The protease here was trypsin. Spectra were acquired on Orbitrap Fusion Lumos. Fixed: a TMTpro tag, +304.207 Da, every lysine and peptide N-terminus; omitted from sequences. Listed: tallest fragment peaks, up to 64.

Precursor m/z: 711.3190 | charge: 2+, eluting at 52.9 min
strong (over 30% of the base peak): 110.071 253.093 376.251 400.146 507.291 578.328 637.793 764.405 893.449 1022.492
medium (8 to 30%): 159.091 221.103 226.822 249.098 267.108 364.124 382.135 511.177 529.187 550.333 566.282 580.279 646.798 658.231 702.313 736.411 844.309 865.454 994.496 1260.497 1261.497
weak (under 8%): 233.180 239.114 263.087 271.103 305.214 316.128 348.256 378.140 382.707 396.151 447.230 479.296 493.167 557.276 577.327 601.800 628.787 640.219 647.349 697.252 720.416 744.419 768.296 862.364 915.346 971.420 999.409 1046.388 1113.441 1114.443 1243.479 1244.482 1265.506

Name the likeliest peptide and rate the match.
{"AMAWEEHDE": "firm"}

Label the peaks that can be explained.
| m/z | ion |
|---|---|
| 263.09 | y2 |
| 400.15 | y3 |
| 529.19 | y4 |
| 658.23 | y5 |
| 844.31 | y6 |
| 915.35 | y7 |
| 1046.39 | y8 |
| 376.25 | b1 |
| 507.29 | b2 |
| 578.33 | b3 |
| 764.41 | b4 |
| 893.45 | b5 |
| 1022.49 | b6 |
| 580.28 | b7^2 |
| 637.79 | b8^2 |
| 382.14 | y3-18 |
| 511.18 | y4-18 |
| 640.22 | y5-18 |
| 628.79 | b8-18^2 |
| 348.26 | a1 |
| 479.30 | a2 |
| 550.33 | a3 |
| 736.41 | a4 |
| 865.45 | a5 |
| 994.50 | a6 |
| 702.31 | parent-18^2 |
| 239.11 | int EH-28 |
| 249.10 | int EH-18 |
| 253.09 | int HD |
| 267.11 | int EH |
| 316.13 | int WE |
| 378.14 | int EEH-18 |
| 396.15 | int EEH |
| 110.07 | immonium H |
| 159.09 | immonium W |
| 305.21 | cleaved tag |

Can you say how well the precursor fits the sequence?
m/z (calc) = 711.3200; error = -1.4 ppm.